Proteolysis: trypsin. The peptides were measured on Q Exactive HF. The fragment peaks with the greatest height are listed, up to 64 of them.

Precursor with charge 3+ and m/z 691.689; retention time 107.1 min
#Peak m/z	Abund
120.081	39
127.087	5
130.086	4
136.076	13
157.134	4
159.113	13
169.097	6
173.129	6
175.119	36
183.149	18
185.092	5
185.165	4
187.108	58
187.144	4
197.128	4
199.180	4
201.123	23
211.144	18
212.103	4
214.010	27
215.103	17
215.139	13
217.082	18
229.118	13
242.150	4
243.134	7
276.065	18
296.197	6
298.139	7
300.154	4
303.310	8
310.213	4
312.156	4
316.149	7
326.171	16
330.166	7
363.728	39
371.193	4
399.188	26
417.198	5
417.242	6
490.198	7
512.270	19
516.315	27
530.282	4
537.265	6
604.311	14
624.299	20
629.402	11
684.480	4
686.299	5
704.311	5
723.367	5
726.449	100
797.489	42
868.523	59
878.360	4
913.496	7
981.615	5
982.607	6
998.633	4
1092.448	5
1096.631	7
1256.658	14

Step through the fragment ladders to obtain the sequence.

For the precursor at m/z 691.689 in charge state 3+, the neutral mass is 2072.045 Da.

We read the y series from the C-terminus, starting from water plus a proton (19.018):
y1 175.119: +156.101 = R
y3 417.242: +242.123 = tentatively E + L/I, or K + N, order unknown
y4 516.315: +99.073 = V
y5 629.402: +113.087 = L/I
y6 726.449: +97.047 = P
y7 797.489: +71.040 = A
y8 868.523: +71.034 = A
y9 981.615: +113.092 = L/I
y10 1096.631: +115.016 = D
y11 1256.658: +160.027 = C(+57.02)
MH+ minus the last y ion: 816.39 = a stretch of undetermined residues

b fragments, read from the N-terminus, starting with one proton (1.007):
b2 215.103: +214.096 = tentatively D + V, order unknown
b3 316.149: +101.046 = T
b4 417.198: +101.049 = T
b(n) 704.311: +287.113 = tentatively T + W, order unknown
b(n) 1092.448: +388.137 = a stretch of undetermined residues

Between the cleavages of b 704.311 and y 1256.658, by the precursor mass: 113.09 = L/I

The steps fix <214.096>TT<287.113>LC(+57.02)DLAAPLV<242.123>R, where a mass stands for residues that they leave open. Each L may be isoleucine.

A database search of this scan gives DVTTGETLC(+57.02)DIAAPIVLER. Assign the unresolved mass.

DV weighs 214.095, for the gap of 214.096.
GET weighs 287.112, for the gap of 287.113.
LE weighs 242.127, for the gap of 242.123.
Total: 2072.046 Da calculated, 2072.045 Da from the precursor.

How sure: 0.99
Peak annotations: 175.12: y(1), 417.24: y(3), 516.32: y(4), 629.40: y(5), 726.45: y(6), 363.73: y(6)++, 797.49: y(7), 868.52: y(8), 981.62: y(9), 1096.63: y(10), 1256.66: y(11), 215.10: b(2), 316.15: b(3), 417.20: b(4), 704.31: b(7), 1092.45: b(10), 298.14: b(3)-H2O, 399.19: b(4)-H2O, 686.30: b(7)-H2O, 187.11: a(2), 169.10: internal AP, 173.13: internal VT-CO, 183.15: internal PI-CO, 187.14: internal TL-CO, 197.13: internal TL-H2O, 201.12: internal VT, 211.14: internal PI, 215.14: internal TL, 229.12: internal DI, 243.13: internal LE, 276.07: internal C(+57.02)D, 300.15: internal DIA, 310.21: internal PIV, 371.19: internal DIAA, 490.20: internal TLC(+57.02)D